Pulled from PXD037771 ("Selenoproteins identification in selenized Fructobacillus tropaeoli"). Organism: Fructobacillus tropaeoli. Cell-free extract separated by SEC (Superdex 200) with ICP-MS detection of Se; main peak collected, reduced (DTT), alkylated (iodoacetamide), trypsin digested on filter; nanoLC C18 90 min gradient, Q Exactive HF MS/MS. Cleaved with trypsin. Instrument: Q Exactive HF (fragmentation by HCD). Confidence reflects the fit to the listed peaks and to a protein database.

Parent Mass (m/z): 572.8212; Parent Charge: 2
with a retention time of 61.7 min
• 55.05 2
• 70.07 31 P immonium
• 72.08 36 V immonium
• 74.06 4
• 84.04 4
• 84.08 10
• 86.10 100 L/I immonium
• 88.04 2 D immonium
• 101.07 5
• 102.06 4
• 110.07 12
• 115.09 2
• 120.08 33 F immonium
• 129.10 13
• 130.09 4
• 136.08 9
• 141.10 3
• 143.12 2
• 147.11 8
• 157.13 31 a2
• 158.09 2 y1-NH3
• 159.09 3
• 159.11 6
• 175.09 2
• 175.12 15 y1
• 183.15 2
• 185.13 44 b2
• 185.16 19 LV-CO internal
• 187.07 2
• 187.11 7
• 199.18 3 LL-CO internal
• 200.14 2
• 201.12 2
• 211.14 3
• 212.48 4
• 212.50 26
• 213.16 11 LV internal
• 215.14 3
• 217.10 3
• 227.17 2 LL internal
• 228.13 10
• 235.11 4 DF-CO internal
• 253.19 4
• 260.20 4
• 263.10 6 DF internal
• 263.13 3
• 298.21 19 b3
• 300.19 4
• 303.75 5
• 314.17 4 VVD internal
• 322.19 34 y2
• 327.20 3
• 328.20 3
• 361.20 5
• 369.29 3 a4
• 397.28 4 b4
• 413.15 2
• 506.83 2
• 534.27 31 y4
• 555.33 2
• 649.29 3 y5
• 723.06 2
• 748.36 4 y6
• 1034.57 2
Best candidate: ALLVVDPDFR
Posterior probability: 99%
Formula: C53H85N13O15
Theoretical neutral mass: 1143.6288 Da
Intensity explained: 69%
Bond coverage: 7 of 9
Protein: Small ribosomal subunit protein uS9 (rpsI, A0A3F3HGJ4)
Protein positions: 87-96
Organism: Fructobacillus tropaeoli
Observed mass: 1143.628 Da